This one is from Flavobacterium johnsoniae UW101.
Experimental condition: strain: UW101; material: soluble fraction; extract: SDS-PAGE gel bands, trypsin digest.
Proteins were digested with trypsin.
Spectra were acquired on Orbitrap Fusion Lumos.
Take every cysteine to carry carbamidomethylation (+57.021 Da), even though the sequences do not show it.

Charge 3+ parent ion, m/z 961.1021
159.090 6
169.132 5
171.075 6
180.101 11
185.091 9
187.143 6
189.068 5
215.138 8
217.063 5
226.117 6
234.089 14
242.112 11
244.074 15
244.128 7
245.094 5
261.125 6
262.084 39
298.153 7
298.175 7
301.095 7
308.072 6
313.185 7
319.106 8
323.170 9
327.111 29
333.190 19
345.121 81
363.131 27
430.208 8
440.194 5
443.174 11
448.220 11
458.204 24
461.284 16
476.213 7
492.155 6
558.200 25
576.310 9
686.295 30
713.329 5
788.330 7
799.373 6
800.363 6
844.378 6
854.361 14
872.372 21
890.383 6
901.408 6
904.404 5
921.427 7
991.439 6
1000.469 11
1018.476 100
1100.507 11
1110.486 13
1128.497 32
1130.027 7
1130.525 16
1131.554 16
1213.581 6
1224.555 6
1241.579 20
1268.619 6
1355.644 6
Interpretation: CTTIM(+15.99)PGSVTSNFNSHIPSEEDKWK
Match confidence: 99%
PTMs: oxidation on M5 | Chemical formula: C123H189N33O43S2 | Theoretical neutral mass: 2880.3058 Da | Intensity explained: 68% | Backbone bonds with an ion: 12 of 24 | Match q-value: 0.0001 | Protein match: Short-chain dehydrogenase/reductase SDR (Fjoh_3826, A5FD86) | Species: Flavobacterium johnsoniae | Measured neutral mass: 2880.284 Da
Interpreted peaks:
| m/z | ion |
|---|---|
| 159.09 | imm(W) |
| 185.09 | internal-PS |
| 187.14 | internal-TI-CO |
| 215.14 | internal-TI |
| 234.09 | a2 |
| 242.11 | internal-PGS |
| 244.07 | b2-H2O |
| 244.13 | internal-DK |
| 245.09 | internal-M(+15.99)P |
| 261.13 | internal-IM(+15.99) |
| 262.08 | b2 |
| 298.18 | internal-IPS |
| 333.19 | y2 |
| 345.12 | b3-H2O |
| 363.13 | b3 |
| 430.21 | internal-DKW |
| 443.17 | internal-PSEE |
| 448.22 | a4 |
| 458.20 | b4-H2O |
| 461.28 | y3 |
| 476.21 | b4 |
| 558.20 | internal-PSEED |
| 576.31 | y4 |
| 686.30 | internal-PSEEDK |
| 713.33 | b7-CH4SO |
| 800.36 | y13-NH3²⁺ |
| 904.40 | y7-NH3 |
| 921.43 | y7 |
| 1000.47 | y8-H2O |
| 1018.48 | y8 |
| 1130.03 | y20²⁺ |
| 1130.53 | y20²⁺ 13C |
| 1131.55 | y9 |
| 1268.62 | y10 |
| 1355.64 | y11 |